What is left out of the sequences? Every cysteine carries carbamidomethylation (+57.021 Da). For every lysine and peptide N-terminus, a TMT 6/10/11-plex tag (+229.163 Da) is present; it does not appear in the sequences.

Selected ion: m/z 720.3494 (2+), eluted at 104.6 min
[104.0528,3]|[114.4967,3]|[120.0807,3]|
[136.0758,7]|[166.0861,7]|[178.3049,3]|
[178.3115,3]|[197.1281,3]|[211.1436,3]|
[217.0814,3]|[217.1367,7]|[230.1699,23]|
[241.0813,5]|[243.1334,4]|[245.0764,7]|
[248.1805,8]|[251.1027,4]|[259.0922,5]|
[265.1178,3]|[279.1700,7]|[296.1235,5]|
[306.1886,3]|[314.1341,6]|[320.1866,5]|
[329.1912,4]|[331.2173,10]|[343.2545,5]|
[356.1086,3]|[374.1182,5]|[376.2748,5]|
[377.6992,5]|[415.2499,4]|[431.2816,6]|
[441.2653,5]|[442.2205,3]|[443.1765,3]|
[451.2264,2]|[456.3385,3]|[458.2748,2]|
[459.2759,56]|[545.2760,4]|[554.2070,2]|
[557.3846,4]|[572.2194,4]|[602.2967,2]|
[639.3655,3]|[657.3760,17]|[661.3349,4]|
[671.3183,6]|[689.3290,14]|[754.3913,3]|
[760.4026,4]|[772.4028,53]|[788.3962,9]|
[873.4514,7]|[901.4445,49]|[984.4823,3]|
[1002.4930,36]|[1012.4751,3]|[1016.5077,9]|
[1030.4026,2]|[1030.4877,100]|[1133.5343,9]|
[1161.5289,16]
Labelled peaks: 166.0861 [y1 +F]; 279.1700 [y2 +L]; 331.2173 [b1 +T]; 459.2759 [b2 +Q]; 657.3760 [b4 +PT]; 772.4028 [b5 +D]; 901.4445 [b6 +E]; 1030.4877 [b7 +E]; 1161.5289 [b8 +M]; 441.2653 [b2-18]; 639.3655 [b4-18]; 754.3913 [b5-18]; 1012.4751 [b7-18]; 431.2816 [a2]; 873.4514 [a6]; 1002.4930 [a7]; 1133.5343 [a8]; 217.0814 [internal TD]; 241.0813 [internal EE-18]; 245.0764 [internal DE]; 259.0922 [internal EE]; 296.1235 [internal PTD-18]; 314.1341 [internal PTD]; 356.1086 [internal DEE-18]; 374.1182 [internal DEE]; 443.1765 [internal PTDE]; 572.2194 [internal PTDEE]; 104.0528 [imm M]; 120.0807 [imm F]; 230.1699 [intact tag]
Candidate sequences:
1. TQPTDEEMLF | very high
PTMs: only the fixed ones; Intensity explained: 75%; Backbone bonds with an ion: 8 of 9; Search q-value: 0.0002; Protein: Acyl-CoA-binding protein (Dbi, P31786); Protein positions: 18-27; Species: Mus musculus; Precursor neutral mass: 1438.684 Da

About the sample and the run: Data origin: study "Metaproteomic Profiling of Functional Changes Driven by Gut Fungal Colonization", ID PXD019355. The sample was taken from Mus musculus. Jejunal tissue lysed by bead-beating, trypsin digested, TMT 6-plex labelled, C18 nanoLC 120 min gradient, Orbitrap Fusion Lumos with MS2 and MS3 (SPS) acquisition. Recorded for this sample: material: jejunal tissue. For digestion, trypsin was used. MS2 spectra: HCD, acquired on Orbitrap Fusion Lumos.